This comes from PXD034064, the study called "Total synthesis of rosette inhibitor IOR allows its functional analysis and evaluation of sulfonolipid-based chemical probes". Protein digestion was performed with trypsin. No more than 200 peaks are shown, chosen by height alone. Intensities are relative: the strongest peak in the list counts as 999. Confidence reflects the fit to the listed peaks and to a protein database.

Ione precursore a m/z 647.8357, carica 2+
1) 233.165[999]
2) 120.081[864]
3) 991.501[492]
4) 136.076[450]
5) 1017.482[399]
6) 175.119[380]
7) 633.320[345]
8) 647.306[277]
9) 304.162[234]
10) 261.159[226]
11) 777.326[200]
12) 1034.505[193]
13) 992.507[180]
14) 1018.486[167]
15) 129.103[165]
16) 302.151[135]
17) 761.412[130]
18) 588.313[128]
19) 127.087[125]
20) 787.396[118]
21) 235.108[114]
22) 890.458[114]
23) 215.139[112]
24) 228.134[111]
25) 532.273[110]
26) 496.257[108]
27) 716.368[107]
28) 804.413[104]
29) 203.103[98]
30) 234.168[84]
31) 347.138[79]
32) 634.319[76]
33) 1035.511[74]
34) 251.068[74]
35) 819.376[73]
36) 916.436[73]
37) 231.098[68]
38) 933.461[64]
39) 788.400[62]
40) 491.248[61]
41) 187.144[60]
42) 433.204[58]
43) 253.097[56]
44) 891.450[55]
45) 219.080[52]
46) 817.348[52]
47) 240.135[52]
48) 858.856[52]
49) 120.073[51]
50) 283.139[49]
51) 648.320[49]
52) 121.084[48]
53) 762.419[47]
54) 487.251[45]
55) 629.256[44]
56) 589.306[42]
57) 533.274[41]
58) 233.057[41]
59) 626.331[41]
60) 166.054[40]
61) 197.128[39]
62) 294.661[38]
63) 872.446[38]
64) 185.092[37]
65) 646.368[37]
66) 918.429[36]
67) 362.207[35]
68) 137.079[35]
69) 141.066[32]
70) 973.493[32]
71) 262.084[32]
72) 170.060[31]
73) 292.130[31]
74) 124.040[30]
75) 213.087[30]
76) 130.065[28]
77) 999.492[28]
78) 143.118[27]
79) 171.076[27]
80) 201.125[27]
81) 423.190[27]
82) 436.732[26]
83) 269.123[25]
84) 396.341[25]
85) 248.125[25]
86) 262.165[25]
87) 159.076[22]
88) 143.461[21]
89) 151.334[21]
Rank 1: FITEK[+43.0058]TVEER (85%)
Modifications: carbamylation on K5
Elemental formula: C56H91N15O20
Intensity explained: 62%
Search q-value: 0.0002
Protein: Transcription activator (PTSG_00442, F2TWH7)
Location: 661-670
Precursor neutral mass: 1293.657 Da
Matched peaks:
- 120.08: imm F
- 121.08: imm F isotope
- 175.12: y1
- 187.14: IT-CO internal
- 197.13: IT-H2O internal
- 201.13: TV internal
- 203.10: TE-CO internal
- 213.09: TE-H2O internal
- 215.14: IT internal
- 231.10: TE internal
- 233.17: a2
- 234.17: a2 isotope
- 261.16: b2
- 262.17: b2 isotope
- 304.16: y2
- 362.21: b3
- 433.20: y3
- 487.25: b8-H2O++
- 491.25: b4
- 496.26: b8++
- 532.27: y4
- 533.27: y4 isotope
- 633.32: y5
- 634.32: y5 isotope
- 787.40: y6-NH3
- 788.40: y6-NH3 isotope
- 804.41: y6
- 916.44: y7-NH3
- 933.46: y7
- 973.49: b8-H2O
- 991.50: b8
- 992.51: b8 isotope
- 1017.48: y8-NH3
- 1018.49: y8-NH3 isotope
- 1034.51: y8
- 1035.51: y8 isotope